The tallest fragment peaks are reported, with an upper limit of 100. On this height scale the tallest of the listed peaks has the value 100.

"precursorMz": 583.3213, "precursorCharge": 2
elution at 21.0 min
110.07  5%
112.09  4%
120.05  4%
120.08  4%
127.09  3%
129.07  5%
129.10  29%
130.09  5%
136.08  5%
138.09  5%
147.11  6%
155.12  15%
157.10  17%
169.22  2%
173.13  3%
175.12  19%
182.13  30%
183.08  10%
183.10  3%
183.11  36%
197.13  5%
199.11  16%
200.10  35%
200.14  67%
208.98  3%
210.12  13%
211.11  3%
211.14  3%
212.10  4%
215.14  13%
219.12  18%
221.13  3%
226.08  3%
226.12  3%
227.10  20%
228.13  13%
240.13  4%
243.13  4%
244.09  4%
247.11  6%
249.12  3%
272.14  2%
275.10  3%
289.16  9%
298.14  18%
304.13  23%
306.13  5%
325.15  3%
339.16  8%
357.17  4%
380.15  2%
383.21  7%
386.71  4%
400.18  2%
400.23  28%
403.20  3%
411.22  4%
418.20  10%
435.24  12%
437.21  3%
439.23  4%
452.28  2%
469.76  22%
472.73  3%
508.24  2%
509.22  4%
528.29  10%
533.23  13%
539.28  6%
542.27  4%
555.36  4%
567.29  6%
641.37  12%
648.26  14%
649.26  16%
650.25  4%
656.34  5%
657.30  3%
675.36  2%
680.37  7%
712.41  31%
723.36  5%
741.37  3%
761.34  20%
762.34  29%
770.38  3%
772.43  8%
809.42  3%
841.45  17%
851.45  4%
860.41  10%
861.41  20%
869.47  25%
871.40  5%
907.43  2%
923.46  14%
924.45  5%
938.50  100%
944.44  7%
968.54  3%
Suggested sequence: QVPEALQPQR
Probability correct: 99%
Modified residues: none; Chemical formula: C50H84N16O16; Monoisotopic mass: 1164.6251 Da; Intensity explained: 36%; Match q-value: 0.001; Measured neutral mass: 1164.628 Da
Peak identities: 112.09 is imm(R-NH3), 175.12 is y1, 200.14 is a2, 210.12 is b2-H2O, 211.11 is b2-NH3, 228.13 is b2, 298.14 is internal PEA, 383.21 is y3-NH3, 400.23 is y3, 411.22 is internal PEAL, 437.21 is b4-NH3, 469.76 is y8 2+, 508.24 is b5-NH3, 528.29 is y4, 539.28 is internal PEALQ, 641.37 is y5, 712.41 is y6, 841.45 is y7, 938.50 is y8

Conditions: Proteins were subjected to digestion with trypsin. Mass spectrometer Q Exactive, fragmentation HCD.